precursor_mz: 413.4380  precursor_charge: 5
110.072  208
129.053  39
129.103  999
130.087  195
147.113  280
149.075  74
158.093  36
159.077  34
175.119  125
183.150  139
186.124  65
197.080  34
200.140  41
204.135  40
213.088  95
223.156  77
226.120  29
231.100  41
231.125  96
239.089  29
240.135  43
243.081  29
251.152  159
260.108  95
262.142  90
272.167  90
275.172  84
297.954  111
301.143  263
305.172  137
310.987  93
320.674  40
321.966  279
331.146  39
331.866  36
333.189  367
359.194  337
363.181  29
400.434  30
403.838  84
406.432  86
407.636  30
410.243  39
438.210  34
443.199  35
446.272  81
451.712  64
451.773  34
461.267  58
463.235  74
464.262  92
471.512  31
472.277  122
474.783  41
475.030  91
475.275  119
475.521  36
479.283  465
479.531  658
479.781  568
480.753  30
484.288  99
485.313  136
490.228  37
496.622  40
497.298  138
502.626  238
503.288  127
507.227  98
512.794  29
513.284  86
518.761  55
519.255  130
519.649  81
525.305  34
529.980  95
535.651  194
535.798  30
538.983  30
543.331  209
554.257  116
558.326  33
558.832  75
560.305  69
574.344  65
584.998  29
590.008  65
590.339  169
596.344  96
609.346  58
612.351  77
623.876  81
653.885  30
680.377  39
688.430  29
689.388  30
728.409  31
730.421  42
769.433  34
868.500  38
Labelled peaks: y1 147.113, y2 262.142, y3 359.194, y4 472.277, y5 609.346, y5^2+ 305.172, y9^2+ 497.298, y9^3+ 331.866, y11^2+ 590.339, y14^3+ 502.626, y15^3+ 535.651, b2 260.108, b3 331.146, b7 728.409, b10^2+ 535.798, y1-18 129.103, y1-17 130.087, b2-17 243.081, internal HLPD 463.235, imm H 110.072
Best match: MQAKVAVRADAGKKHLPDK (99%)
Mods: none
Share of listed intensity explained: 32%
Bond coverage: 12 of 18
Source protein: Leupaxin (LPXN, O60711)
Location: 103-121
Protein's organism: Homo sapiens
Measured neutral mass: 2062.154 Da

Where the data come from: Taxonomy: Homo sapiens. How were the ions fragmented? By HCD.